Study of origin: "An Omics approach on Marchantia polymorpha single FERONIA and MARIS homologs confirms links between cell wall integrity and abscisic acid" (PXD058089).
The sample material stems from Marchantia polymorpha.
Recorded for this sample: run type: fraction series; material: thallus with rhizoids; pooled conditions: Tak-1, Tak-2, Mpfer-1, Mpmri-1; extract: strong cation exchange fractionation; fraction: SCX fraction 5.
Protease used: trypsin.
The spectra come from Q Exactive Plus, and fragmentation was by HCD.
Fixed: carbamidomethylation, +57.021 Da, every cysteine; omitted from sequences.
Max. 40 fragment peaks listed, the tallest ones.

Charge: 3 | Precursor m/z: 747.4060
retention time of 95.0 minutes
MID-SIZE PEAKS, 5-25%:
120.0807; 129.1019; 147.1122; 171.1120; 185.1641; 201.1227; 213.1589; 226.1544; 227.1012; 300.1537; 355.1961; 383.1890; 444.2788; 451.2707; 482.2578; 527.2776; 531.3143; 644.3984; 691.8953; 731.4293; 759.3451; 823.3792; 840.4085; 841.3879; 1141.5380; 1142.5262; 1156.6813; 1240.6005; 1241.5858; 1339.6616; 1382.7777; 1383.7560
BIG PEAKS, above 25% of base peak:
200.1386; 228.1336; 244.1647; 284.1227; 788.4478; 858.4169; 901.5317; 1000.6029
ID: NLSSLEDVPEGVVIGSISSLPK (confidence 99%)
Calculated mass: 2239.1947 Da
Intensity explained: 90%
Observed mass: 2239.196 Da
Order not shown by the fragments: N1-L2, S3-D7, P9-E10, S19-L20
Identified fragments: 147.11 is y1, 244.16 is y2, 444.28 is y4, 531.31 is y5, 644.40 is y6, 731.43 is y7, 788.45 is y8, 901.53 is y9, 451.27 is y9^2, 1000.60 is y10, 1156.68 is y12, 1382.78 is y14, 691.90 is y14^2, 228.13 is b2, 759.35 is b7, 858.42 is b8, 1141.54 is b11, 1240.60 is b12, 1339.66 is b13, 129.10 is y1-18, 226.15 is y2-18, 840.41 is b8-18, 841.39 is b8-17, 200.14 is a2, 171.11 is IG internal, 185.16 is VI-28 internal, 201.12 is LS internal, 213.16 is VI internal, 227.10 is PE internal, 284.12 is PEG internal, 383.19 is VPEG internal, 482.26 is PEGVV internal